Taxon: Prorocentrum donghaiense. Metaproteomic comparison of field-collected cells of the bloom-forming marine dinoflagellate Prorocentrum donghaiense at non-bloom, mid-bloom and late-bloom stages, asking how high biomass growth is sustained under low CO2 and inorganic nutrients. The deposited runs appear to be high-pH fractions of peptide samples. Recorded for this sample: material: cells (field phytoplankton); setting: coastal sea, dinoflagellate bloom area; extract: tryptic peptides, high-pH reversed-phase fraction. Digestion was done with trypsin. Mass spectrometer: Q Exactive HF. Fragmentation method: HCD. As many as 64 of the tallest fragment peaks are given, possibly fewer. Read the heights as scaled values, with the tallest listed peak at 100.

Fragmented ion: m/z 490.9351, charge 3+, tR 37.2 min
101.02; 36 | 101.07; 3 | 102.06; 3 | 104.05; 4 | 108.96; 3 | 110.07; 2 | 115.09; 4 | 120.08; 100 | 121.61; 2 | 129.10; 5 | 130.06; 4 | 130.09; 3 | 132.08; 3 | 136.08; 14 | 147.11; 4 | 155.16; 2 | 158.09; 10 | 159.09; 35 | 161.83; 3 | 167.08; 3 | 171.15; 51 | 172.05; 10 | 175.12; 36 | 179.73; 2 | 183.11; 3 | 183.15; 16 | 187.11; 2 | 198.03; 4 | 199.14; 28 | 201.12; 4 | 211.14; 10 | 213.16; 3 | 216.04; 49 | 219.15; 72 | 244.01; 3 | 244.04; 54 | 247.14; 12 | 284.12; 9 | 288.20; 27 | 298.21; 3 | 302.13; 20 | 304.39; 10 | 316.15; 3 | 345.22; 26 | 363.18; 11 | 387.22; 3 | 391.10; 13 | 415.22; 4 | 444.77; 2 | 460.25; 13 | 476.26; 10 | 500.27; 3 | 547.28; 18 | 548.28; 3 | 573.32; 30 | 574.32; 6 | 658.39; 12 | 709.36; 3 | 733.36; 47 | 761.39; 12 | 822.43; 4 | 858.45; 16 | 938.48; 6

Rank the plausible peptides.
VVVSDLPSTPLGMR
Confidence: 0.90
Lower-ranked matches: none close

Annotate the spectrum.
ion	m/z
y1	175.12
y3	363.18
y4	476.26
y5	573.32
y7	761.39
y8	858.45
b2	199.14
b3	298.21
b5	500.27
y1-NH3	158.09
a2	171.15
int(VSD-H2O)	284.12
int(VSD)	302.13
int(SDL)	316.15
int(VSDL)	415.22
imm(M)	104.05

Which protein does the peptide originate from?
Phosphoglycerate dehydrogenase (PCOR1329_LOCUS62763, A0ABN9VZZ8, Prorocentrum cordatum), residues 194 to 207.

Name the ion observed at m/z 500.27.
The signal at m/z 500.27 corresponds to b5, namely the first 5 residues (VVVSD), charge 1+.